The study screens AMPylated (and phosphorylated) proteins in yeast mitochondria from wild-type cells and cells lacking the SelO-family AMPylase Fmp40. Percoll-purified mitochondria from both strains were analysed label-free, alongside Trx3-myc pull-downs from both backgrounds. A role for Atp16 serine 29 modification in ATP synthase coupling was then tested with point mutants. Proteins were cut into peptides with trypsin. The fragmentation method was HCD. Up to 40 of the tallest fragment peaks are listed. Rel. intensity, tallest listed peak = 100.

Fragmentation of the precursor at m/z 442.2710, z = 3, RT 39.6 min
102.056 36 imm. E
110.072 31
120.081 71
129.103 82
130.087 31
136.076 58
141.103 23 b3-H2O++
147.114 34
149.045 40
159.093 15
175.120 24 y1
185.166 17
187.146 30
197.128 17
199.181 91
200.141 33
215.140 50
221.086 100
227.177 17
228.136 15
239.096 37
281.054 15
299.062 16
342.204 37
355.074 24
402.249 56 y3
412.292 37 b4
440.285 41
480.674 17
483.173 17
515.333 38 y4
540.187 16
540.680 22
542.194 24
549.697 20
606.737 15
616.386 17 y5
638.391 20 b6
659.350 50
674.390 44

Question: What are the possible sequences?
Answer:
1. KGILPEATIINR - 99%

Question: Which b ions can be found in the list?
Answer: b4 and b6.